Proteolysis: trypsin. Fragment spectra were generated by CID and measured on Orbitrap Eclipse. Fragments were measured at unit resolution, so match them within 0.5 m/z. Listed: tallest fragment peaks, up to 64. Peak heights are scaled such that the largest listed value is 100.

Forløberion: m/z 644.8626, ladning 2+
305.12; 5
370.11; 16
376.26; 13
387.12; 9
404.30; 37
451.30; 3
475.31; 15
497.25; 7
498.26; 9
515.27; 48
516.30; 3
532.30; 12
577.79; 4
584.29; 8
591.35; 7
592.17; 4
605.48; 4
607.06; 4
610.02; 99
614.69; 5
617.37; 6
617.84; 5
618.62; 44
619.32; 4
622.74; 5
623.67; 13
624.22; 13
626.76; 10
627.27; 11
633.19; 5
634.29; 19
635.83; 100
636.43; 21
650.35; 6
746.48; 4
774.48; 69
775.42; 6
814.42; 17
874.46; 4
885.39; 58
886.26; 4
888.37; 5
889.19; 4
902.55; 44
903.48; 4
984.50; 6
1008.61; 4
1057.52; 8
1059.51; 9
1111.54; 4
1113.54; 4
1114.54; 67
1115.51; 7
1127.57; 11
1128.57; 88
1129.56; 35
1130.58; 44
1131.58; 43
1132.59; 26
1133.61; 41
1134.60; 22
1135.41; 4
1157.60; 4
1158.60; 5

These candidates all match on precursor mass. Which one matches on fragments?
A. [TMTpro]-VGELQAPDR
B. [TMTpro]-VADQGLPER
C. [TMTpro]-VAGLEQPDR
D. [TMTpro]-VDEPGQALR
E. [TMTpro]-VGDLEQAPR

C. Matching the b and y ions to the spectrum gives 5 for A, 7 for B, 10 for C, 3 for D and 3 for E.

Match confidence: high, 99%
Assignments: {"370.11": "y3-NH3 or y6-H2O 2+", "376.26": "a1", "387.12": "y3", "404.30": "b1", "475.31": "b2", "497.25": "y4-H2O", "498.26": "y4-NH3", "515.27": "y4", "516.30": "y4 isotope", "532.30": "b3", "627.27": "y5-NH3", "635.83": "precursor-H2O 2+", "746.48": "a5", "774.48": "b5", "775.42": "b5 isotope", "814.42": "y7", "885.39": "y8", "886.26": "y8 isotope", "902.55": "b6", "903.48": "b6 isotope", "1114.54": "b8", "1115.51": "b8 isotope"}